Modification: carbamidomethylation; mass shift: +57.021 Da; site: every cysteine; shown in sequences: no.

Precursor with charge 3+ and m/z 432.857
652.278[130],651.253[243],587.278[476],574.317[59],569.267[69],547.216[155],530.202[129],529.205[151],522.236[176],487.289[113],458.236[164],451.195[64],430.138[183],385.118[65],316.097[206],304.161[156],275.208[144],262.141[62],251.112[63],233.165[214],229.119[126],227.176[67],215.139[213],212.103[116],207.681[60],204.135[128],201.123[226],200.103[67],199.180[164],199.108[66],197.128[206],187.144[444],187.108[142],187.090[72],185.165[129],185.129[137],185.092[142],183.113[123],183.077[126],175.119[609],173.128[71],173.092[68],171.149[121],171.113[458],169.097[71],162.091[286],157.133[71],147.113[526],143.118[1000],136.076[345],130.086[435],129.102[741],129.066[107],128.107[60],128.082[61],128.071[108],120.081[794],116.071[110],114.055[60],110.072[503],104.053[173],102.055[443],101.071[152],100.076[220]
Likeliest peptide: EGM(ox)NVVEAM(ox)ER (very strong)
Molecular formula: C50H85N15O21S2
Theoretical neutral mass: 1295.5486 Da
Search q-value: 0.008
Annotated peaks: y1 +R = 175.119 | y2 +E = 304.161 | y3 +M(ox) = 451.195 | y4 +A = 522.236 | b5 = 547.216 | y4-CH4SO = 458.236 | y5-CH4SO = 587.278 | b3-H2O = 316.097 | b4-H2O = 430.138 | b5-H2O = 529.205 | b5-NH3 = 530.202 | a1 = 102.055 | imm M = 104.053

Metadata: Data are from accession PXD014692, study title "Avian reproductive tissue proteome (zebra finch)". The sample is from Taeniopygia guttata. Sample conditions: run type: fraction series; extract: RIPA buffer protein extract, SDS-PAGE in-gel tryptic digest. Enzyme: trypsin. For these measurements the instrument was Q Exactive and fragmentation was done by HCD.